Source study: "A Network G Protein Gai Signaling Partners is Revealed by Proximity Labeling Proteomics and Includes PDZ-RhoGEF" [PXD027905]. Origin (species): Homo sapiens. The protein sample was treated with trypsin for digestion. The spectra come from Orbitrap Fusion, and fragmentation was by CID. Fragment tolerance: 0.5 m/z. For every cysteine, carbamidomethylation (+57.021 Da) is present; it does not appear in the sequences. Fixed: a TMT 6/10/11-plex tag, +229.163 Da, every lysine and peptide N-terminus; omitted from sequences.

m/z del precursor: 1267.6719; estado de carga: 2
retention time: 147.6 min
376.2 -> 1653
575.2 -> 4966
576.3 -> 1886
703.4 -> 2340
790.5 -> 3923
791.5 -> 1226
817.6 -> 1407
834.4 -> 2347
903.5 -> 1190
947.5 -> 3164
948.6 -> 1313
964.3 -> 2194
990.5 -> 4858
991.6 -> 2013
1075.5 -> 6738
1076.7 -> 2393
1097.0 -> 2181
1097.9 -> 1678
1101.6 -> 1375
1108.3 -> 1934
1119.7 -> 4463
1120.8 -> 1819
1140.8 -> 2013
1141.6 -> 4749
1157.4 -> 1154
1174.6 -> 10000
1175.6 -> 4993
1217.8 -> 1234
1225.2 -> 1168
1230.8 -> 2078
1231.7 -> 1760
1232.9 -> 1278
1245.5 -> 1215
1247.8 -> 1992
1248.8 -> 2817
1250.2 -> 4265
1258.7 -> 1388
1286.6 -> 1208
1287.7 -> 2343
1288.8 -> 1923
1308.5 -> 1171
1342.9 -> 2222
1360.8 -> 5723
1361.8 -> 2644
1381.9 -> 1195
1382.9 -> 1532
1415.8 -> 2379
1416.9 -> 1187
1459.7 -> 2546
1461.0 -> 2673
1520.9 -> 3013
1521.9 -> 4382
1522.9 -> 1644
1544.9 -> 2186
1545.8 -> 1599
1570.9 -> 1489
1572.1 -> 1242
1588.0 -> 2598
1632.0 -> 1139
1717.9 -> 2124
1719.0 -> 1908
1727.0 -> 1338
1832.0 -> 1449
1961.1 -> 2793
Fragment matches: 376.2 is y1 +K, 790.5 is y5, 903.5 is y6 +L, 990.5 is y7 +S, 1119.7 is y8 +E, 1247.8 is y9 +Q, 1360.8 is y10 +L, 1459.7 is y11 +V, 1588.0 is y12 +Q, 1832.0 is y14 +ML, 575.2 is b3 +ETD, 703.4 is b4 +Q, 834.4 is b5 +M, 947.5 is b6 +L, 1075.5 is b7 +Q, 1174.6 is b8 +V, 1287.7 is b9 +L, 1415.8 is b10 +Q, 1544.9 is b11 +E, 1101.6 is y8-H2O, 1570.9 is y12-NH3, 1727.0 is b13-H2O, 1258.7 is precursor-H2O²⁺, 576.3 is b3 iso1, 791.5 is y5 iso1, 948.6 is b6 iso1, 991.6 is y7 iso1, 1076.7 is b7 iso1, 1120.8 is y8 iso1, 1175.6 is b8 iso1, 1288.8 is b9 iso1, 1361.8 is y10 iso1, 1416.9 is b10 iso1, 1545.8 is b11 iso1, 1572.1 is y12-NH3 iso1
Proposed peptide: ETDQMLQVLQESLGELDK
Confidence: very high, 99%
Mods: only the fixed ones | Chemical formula: C103[13C]8H186N24[15N]2O38S | Calculated monoisotopic mass: 2533.3351 Da | Precursor mass error: -2.3 ppm | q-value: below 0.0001 | Protein match: Utrophin (UTRN, P46939) | Location: 1341-1358 | Organism: Homo sapiens | Neutral mass: 2533.329 Da